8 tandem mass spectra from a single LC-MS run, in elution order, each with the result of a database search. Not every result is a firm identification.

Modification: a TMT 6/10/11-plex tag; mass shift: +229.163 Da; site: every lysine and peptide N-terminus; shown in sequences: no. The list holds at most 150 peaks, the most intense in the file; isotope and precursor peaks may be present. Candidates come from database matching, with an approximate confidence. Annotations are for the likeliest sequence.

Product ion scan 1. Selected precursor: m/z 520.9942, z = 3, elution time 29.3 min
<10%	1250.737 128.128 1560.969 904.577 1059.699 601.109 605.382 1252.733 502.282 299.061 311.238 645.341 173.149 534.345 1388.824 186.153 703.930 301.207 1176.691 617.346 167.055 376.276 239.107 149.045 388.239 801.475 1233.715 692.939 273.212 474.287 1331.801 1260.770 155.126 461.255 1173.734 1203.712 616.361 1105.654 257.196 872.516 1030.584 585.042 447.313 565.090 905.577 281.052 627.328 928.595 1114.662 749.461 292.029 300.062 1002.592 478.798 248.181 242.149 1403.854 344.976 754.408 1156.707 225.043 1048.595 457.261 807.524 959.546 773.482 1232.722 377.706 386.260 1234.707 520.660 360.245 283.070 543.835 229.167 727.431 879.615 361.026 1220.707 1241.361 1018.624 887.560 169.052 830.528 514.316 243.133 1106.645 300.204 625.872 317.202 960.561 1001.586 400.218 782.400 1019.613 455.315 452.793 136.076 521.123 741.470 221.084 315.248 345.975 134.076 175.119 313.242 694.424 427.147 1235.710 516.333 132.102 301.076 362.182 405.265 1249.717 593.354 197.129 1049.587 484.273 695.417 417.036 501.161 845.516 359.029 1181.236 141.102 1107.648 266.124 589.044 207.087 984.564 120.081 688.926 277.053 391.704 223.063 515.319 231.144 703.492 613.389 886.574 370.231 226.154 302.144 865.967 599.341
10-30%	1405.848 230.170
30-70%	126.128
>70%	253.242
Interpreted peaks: y1 +K at 376.276 | y2 +A at 447.313 | y3 +S at 534.345 | y4 +A at 605.382 | y6 +PK at 1059.699 | y7 +N at 1173.734 | y8 +S at 1260.770 | b1 +A at 301.207 | b2 +S at 388.239 | b3 +N at 502.282 | b4 +P at 599.341 | b5++ +K at 478.798 | b6++ +A at 514.316 | b7 +S at 1114.662 | b8++ +A at 593.354 | y3-H2O at 516.333 | y7-NH3 at 1156.707 | b2-H2O at 370.231 | b3-H2O at 484.273 | a1 at 273.212 | a2 at 360.245 | a3 at 474.287 | precursor at 1560.969 | whole tag at 230.170 | tag reporter at 126.128 | tag reporter at 128.128
Rank 1: ASNPKASAK (strong)
Modifications: only the fixed ones; Source protein: ER membrane protein complex subunit 2 (EMC2, Q15006); Taxon: Homo sapiens

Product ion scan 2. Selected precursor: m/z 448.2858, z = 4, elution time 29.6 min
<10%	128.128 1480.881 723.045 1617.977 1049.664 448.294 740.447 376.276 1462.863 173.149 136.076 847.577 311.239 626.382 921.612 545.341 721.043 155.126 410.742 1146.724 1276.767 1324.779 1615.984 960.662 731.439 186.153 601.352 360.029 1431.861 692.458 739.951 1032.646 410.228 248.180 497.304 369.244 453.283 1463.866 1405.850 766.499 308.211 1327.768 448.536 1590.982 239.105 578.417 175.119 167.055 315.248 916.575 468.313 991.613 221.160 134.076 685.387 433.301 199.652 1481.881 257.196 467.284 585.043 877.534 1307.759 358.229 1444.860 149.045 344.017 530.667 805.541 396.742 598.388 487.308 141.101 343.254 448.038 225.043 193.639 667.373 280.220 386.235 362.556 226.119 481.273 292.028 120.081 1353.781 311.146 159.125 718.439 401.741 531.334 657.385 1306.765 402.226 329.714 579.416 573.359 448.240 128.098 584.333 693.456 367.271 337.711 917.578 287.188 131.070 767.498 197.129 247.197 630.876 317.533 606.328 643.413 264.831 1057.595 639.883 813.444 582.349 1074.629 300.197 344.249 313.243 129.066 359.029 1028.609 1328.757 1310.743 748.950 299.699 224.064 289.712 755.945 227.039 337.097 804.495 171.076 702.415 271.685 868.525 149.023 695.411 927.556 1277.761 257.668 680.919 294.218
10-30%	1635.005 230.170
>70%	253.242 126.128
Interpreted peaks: y1 +K at 376.276 | y2++ +K at 367.271 | y4 +ST at 921.612 | y5 +Q at 1049.664 | y6 +P at 1146.724 | b1++ +R at 193.639 | b3++ +VG at 271.685 | b4 +T at 643.413 | b6 +PQ at 868.525 | y5-NH3 at 1032.646 | b2-NH3 at 468.313 | b4-NH3 at 626.382 | precursor++++ at 448.038 | whole tag at 230.170 | tag reporter at 126.128 | tag reporter at 128.128
Rank 1: RVGTPQSTKK via the M+1 peak (moderate)

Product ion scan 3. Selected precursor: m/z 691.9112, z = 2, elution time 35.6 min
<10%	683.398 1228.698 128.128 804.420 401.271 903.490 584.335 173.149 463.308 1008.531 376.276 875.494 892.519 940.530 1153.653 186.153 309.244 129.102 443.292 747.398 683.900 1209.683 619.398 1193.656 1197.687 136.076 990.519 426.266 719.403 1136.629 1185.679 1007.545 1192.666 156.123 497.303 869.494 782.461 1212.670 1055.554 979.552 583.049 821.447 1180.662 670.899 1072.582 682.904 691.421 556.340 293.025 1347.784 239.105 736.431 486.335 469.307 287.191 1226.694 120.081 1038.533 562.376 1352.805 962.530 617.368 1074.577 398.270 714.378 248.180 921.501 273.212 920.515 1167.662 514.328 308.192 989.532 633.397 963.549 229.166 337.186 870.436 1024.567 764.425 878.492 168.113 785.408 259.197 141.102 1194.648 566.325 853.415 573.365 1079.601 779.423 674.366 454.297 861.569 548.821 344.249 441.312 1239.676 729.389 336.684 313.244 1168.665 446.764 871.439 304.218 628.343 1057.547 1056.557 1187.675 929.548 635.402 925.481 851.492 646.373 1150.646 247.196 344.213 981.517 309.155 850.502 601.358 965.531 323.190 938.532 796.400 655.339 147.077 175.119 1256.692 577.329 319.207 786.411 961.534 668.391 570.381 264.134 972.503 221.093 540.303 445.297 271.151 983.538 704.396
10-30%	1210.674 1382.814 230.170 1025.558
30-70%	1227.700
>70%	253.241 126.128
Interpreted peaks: y1 +K at 376.276 | y2 +S at 463.308 | y3 +V at 562.376 | y4 +G at 619.398 | y5 +Y at 782.461 | y6 +S at 869.494 | y7 +A at 940.530 | y8++ +R at 548.821 | b1 +G at 287.191 | b2 +R at 443.292 | b3 +A at 514.328 | b4 +S at 601.358 | b5 +Y at 764.425 | b6 +G at 821.447 | b7 +V at 920.515 | b8 +S at 1007.545 | y2-H2O at 445.297 | y8-NH3 at 1079.601 | y8-NH3++ at 540.303 | b2-NH3 at 426.266 | b3-NH3 at 497.303 | b4-NH3 at 584.335 | b5-NH3 at 747.398 | b6-NH3 at 804.420 | b7-NH3 at 903.490 | b8-H2O at 989.532 | b8-NH3 at 990.519 | a1 at 259.197 | a3 at 486.335 | a4 at 573.365 | a5 at 736.431 | a7 at 892.519 | a8 at 979.552 | precursor-H2O++ at 682.904 | precursor-NH3++ at 683.398 | precursor at 1382.814 | Y immonium at 136.076 | whole tag at 230.170 | tag reporter at 126.128 | tag reporter at 128.128 | precursor-NH3++ 13C at 683.900
Rank 1: GRASYGVSK (very strong)
Modifications: only the fixed ones; Source protein: Heterogeneous nuclear ribonucleoprotein U (HNRNPU, Q00839); Taxon: Homo sapiens

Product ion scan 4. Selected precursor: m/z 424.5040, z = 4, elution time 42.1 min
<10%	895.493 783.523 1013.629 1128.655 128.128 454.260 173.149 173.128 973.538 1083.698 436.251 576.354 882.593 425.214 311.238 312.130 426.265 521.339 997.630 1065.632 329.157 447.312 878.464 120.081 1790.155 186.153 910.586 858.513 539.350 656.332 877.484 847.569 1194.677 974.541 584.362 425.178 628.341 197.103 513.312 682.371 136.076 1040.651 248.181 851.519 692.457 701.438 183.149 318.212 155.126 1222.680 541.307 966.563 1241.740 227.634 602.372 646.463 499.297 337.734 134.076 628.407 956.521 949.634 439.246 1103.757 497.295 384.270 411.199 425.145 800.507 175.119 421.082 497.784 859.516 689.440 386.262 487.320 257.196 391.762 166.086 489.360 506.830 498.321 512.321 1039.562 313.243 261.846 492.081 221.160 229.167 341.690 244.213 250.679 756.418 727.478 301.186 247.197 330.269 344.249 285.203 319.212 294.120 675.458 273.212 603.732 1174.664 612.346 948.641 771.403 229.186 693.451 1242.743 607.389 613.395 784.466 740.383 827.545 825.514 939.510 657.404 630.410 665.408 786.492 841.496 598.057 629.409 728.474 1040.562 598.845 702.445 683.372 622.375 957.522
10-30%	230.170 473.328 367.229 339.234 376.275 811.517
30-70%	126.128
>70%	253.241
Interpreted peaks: y1 +K at 376.275 | y2 +P at 473.328 | y3 +E at 602.372 | y4 +V at 701.438 | y5 +V at 800.507 | y7 +GR at 1013.629 | y8 +D at 1128.655 | y9 +I at 1241.740 | b1 +H at 367.229 | b2 +S at 454.260 | b2++ at 227.634 | b4 +ID at 682.371 | b4++ at 341.690 | b6 +GR at 895.493 | b7++ +V at 497.784 | b9 +VE at 1222.680 | y3-H2O at 584.362 | b2-H2O at 436.251 | b6-H2O at 877.484 | b6-NH3 at 878.464 | b6-H2O++ at 439.246 | a1 at 339.234 | a2 at 426.265 | a3 at 539.350 | a9 at 1194.677 | internal DGR at 329.157 | whole tag at 230.170 | tag reporter at 126.128 | tag reporter at 128.128 | b4 13C at 683.372 | y4 13C at 702.445 | y9 13C at 1242.743
Rank 1: HSIDGRVVEPK (very strong)
Modifications: only the fixed ones; Source protein: Heterogeneous nuclear ribonucleoproteins A2/B1 (HNRNPA2B1, P22626); Taxon: Homo sapiens

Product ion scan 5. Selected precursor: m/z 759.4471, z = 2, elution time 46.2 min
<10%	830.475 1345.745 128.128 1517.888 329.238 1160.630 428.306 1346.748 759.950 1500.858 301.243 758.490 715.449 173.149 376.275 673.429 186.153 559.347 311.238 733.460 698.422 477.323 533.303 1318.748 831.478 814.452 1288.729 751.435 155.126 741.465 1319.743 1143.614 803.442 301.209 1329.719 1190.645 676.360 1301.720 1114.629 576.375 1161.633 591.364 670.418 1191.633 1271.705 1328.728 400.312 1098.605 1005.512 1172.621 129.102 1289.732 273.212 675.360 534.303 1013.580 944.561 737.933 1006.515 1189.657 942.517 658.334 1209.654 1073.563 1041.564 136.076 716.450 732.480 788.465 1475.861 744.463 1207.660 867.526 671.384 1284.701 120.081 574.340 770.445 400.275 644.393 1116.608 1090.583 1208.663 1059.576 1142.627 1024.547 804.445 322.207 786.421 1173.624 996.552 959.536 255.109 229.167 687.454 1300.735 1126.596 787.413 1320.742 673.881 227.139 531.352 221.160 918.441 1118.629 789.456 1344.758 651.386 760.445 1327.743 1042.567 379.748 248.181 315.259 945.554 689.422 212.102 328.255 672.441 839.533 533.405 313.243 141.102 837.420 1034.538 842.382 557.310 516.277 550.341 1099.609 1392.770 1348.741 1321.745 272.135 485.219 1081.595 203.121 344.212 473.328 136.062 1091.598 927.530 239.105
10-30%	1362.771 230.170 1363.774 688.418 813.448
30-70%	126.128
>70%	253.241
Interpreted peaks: y1 +K at 376.275 | y2 +T at 477.323 | y3 +N at 591.364 | y4 +P at 688.418 | y5 +D at 803.442 | y7 +MR at 1090.583 | y8 +V at 1189.657 | b1 +V at 329.238 | b2 +V at 428.306 | b3 +M at 559.347 | b4 +R at 715.449 | b5 +D at 830.475 | b6 +P at 927.530 | b7 +N at 1041.564 | b8 +T at 1142.627 | y3-NH3 at 574.340 | y5-NH3 at 786.421 | y6-NH3 at 942.517 | y7-NH3 at 1073.563 | y8-NH3 at 1172.621 | b4-NH3 at 698.422 | b5-NH3 at 813.448 | b7-NH3 at 1024.547 | a1 at 301.243 | a2 at 400.312 | a3 at 531.352 | a4 at 687.454 | a7 at 1013.580 | a8 at 1114.629 | precursor at 1517.888 | whole tag at 230.170 | tag reporter at 126.128 | tag reporter at 128.128 | y4 13C at 689.422 | b4 13C at 716.450 | y5 13C at 804.445 | b5-NH3 13C at 814.452 | b5 13C at 831.478 | b7 13C at 1042.567 | y8-NH3 13C at 1173.624
Rank 1: VVMRDPNTK (very strong)
Modifications: only the fixed ones

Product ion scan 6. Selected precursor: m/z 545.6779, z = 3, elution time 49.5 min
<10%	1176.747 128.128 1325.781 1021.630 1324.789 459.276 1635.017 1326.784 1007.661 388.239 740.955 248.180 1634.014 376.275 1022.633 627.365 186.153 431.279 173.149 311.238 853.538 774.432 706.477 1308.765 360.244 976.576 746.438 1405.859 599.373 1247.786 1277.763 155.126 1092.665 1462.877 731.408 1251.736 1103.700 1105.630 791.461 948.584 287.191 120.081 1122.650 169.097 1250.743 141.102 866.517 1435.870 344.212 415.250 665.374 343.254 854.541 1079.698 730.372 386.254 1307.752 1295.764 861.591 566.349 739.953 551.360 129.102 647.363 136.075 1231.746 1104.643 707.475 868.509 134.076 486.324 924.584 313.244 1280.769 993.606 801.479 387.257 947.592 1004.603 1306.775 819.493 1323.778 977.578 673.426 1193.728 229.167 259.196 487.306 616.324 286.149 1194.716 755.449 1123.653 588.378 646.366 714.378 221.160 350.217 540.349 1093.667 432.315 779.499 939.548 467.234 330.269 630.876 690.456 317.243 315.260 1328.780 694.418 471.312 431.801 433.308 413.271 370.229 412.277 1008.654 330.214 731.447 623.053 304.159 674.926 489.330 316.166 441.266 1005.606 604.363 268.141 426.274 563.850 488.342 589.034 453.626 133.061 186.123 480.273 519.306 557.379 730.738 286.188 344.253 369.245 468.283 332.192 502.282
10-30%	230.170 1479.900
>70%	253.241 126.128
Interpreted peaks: y1 +K at 376.275 | y3 +KQ at 861.591 | y5 +AF at 1079.698 | y5++ at 540.349 | y6 +P at 1176.747 | y7 +A at 1247.786 | y8++ +T at 674.926 | b1 +G at 287.191 | b2 +T at 388.239 | b3 +A at 459.276 | b5 +PA at 627.365 | b6 +F at 774.432 | b7++ +K at 566.349 | y2-H2O at 486.324 | y2-NH3 at 487.306 | b2-H2O at 370.229 | b3-H2O at 441.266 | a1 at 259.196 | a2 at 360.244 | a3 at 431.279 | a5 at 599.373 | a6 at 746.438 | precursor at 1635.017 | F immonium at 120.081 | whole tag at 230.170 | tag reporter at 126.128 | tag reporter at 128.128
Rank 1: GTAPAFKQK (strong)
Modifications: only the fixed ones; Source protein: Myosin light chain kinase, smooth muscle (MYLK, Q15746); Taxon: Homo sapiens

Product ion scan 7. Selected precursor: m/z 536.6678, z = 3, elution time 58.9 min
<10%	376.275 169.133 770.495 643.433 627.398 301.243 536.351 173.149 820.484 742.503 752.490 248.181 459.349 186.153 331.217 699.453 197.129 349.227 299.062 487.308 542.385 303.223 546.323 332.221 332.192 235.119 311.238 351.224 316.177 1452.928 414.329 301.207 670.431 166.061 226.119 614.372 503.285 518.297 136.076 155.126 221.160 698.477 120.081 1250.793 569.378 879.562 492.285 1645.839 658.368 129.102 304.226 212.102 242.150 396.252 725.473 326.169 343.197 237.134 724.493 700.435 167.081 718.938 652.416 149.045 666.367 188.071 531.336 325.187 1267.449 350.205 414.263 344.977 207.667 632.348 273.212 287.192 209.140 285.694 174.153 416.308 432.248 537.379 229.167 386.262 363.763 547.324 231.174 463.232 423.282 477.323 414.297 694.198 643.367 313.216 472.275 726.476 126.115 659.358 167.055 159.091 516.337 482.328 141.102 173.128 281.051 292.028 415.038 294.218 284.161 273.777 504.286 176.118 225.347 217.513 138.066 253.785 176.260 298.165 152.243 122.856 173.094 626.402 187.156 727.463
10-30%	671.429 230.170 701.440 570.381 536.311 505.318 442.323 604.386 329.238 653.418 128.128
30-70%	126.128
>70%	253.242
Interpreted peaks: y1 +K at 376.275 | y2 +E at 505.318 | y3 +V at 604.386 | y4 +P at 701.440 | y4++ at 351.224 | b1 +V at 329.238 | b2 +I at 442.323 | b3 +Q at 570.381 | b4 +T at 671.429 | b5 +V at 770.495 | y2-H2O at 487.308 | y5-H2O at 820.484 | b4-H2O at 653.418 | b5-H2O at 752.490 | a1 at 301.243 | a2 at 414.329 | a3 at 542.385 | a4 at 643.433 | a5 at 742.503 | internal PV-CO at 169.133 | internal PV at 197.129 | internal VH-CO at 209.140 | internal HP at 235.119 | internal VH at 237.134 | internal IQ at 242.150 | internal IQT-H2O at 325.187 | internal PVE at 326.169 | internal IQT at 343.197 | internal HPVE at 463.232 | whole tag at 230.170 | tag reporter at 126.115 | tag reporter at 126.128 | tag reporter at 128.128 | whole tag 13C at 231.174
Rank 1: VIQTVHPVEK (very strong)
Modifications: only the fixed ones; Source protein: Activity-dependent neuroprotector homeobox protein (ADNP, Q9H2P0); Taxon: Homo sapiens

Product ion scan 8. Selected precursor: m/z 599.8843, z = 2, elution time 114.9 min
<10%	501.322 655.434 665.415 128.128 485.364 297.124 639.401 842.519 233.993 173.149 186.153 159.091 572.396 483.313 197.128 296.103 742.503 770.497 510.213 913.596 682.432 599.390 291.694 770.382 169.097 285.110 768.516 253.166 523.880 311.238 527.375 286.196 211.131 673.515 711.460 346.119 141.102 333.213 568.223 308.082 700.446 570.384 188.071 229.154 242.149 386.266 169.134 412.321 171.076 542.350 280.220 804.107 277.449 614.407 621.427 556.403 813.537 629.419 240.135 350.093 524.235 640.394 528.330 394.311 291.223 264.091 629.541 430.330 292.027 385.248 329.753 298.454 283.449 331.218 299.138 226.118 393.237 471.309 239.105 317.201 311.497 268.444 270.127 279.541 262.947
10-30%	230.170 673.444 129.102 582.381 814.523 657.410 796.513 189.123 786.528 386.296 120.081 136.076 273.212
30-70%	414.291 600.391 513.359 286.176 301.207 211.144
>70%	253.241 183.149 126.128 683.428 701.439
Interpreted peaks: y2 +LG at 189.123 | y3 +P at 286.176 | y4 +V at 385.248 | b1 +A at 301.207 | b2 +L at 414.291 | b3 +V at 513.359 | b5 +ST at 701.439 | b6 +L at 814.523 | b7 +V at 913.596 | b4-H2O at 582.381 | b5-H2O at 683.428 | b6-H2O at 796.513 | a1 at 273.212 | a2 at 386.296 | a3 at 485.364 | a5 at 673.444 | a6 at 786.528 | internal VP-CO at 169.134 | internal PL-CO at 183.149 | internal VP at 197.128 | internal PL at 211.144 | whole tag at 230.170 | tag reporter at 126.128 | tag reporter at 128.128
Rank 1: ALVSTLVPLG (very strong)
Modifications: only the fixed ones; Source protein: Polymeric immunoglobulin receptor (PIGR, P01833); Taxon: Homo sapiens

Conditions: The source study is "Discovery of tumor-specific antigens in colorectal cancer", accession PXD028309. Taxonomy: Homo sapiens. The study searches for MHC class I-presented tumor-specific antigens in colorectal cancer using a proteogenomic approach with personalized RNA-seq databases. Immunopeptidomes were profiled from colorectal cancer cell lines (four TMT-multiplexed technical replicates per line) and from patient tumors with matched normal adjacent tissue multiplexed in one run per patient. Conditions of this sample: material: colon tissue (tumor and matched normal adjacent tissue); clinical group: colorectal cancer patient; extract: MHC class I immunoprecipitation (W6/32); tmt channels: normal adjacent tissue (126) and tumor (127N). The digest was prepared with trypsin. The peptides were measured on Orbitrap Exploris 480.